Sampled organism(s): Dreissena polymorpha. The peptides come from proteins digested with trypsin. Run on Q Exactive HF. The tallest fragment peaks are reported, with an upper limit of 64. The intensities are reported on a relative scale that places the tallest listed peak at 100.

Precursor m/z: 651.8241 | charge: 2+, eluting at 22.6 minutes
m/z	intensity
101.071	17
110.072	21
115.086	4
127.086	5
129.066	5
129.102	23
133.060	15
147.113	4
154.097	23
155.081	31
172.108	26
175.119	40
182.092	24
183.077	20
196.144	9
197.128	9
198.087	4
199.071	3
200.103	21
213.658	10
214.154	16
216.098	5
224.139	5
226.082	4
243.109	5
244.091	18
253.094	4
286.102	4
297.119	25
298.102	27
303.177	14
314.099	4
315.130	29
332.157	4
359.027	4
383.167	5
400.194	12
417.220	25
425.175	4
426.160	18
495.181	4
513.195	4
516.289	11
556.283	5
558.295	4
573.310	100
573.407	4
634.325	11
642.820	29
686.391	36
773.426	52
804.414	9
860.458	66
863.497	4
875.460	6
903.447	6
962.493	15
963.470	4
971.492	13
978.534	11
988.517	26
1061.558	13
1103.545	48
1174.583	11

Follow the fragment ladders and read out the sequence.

Charge 2+ and m/z 651.8241 put the neutral mass of the precursor at 1301.634 Da.

Reading the y ions from the C-terminus, with water plus a proton (19.018) as the start:
y1 175.119: +156.101 = R
y2 303.177: +128.058 = Q
y3 417.220: +114.043 = N
y4 516.289: +99.069 = V
y5 573.310: +57.021 = G
y6 686.391: +113.081 = L/I
y7 773.426: +87.035 = S
y8 860.458: +87.032 = S
y9 988.517: +128.059 = Q
y10 1103.545: +115.028 = D
y11 1174.583: +71.038 = A
Delta mass, final y ion to intact peptide (MH+): 128.06 = Q

In the b series, reading runs from the N-terminus and begins at a proton (1.007):
b2 200.103: +199.096 = a gap consistent with A + Q
b3 315.130: +115.027 = D

The peptide that matches is QADQSSIGVNQR, with a calculated mass of 1301.632 Da. The mass differences alone cannot distinguish L from I.

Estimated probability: 99%
Assigned peaks: 175.119 [y1] | 303.177 [y2] | 417.220 [y3] | 516.289 [y4] | 573.310 [y5] | 686.391 [y6] | 773.426 [y7] | 860.458 [y8] | 988.517 [y9] | 1103.545 [y10] | 1174.583 [y11] | 200.103 [b2] | 315.130 [b3] | 400.194 [y3-NH3] | 556.283 [y5-NH3] | 971.492 [y9-NH3] | 182.092 [b2-H2O] | 183.077 [b2-NH3] | 297.119 [b3-H2O] | 298.102 [b3-NH3] | 425.175 [b4-H2O] | 426.160 [b4-NH3] | 513.195 [b5-NH3] | 101.071 [a1] | 172.108 [a2] | 642.820 [precursor-H2O^2+] | 198.087 [internal-QS-H2O] | 216.098 [internal-QS] | 243.109 [internal-NQ] | 244.091 [internal-DQ]